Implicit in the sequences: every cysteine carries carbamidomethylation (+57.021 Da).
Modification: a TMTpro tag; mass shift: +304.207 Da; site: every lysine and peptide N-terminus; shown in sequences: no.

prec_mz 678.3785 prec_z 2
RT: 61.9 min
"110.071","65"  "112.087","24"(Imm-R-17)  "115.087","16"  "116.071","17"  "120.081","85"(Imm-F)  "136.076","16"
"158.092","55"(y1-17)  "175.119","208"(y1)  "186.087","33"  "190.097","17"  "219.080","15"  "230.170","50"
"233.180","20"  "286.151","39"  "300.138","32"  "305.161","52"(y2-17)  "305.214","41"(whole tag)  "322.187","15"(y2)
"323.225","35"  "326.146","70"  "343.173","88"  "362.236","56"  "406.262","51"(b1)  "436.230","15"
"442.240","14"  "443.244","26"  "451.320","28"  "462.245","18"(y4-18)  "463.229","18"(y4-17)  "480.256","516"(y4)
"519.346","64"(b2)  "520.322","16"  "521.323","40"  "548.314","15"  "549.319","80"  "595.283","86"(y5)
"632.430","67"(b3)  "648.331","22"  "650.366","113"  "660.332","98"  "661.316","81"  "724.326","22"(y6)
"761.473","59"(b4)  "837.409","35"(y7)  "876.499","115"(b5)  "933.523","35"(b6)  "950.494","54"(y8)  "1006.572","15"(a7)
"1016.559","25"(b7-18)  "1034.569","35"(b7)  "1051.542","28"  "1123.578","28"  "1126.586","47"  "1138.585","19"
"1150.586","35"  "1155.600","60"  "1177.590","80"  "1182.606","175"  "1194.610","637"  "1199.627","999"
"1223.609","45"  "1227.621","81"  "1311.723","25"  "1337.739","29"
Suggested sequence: TLLEDGTFR
P(correct): 99%
Other candidates: n/a
Mods: only the fixed ones; Chemical formula: C54[13C]7H99N13[15N]2O19; Error: +0.5 ppm; Share of listed intensity explained: 33%; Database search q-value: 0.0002; Observed mass: 1354.742 Da; Stretches of unproven order: none

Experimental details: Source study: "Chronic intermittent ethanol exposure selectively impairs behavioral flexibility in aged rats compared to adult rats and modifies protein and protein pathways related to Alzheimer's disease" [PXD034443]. The specimen is from Rattus norvegicus. Digest: trypsin. Instrument for these spectra: Q Exactive HF.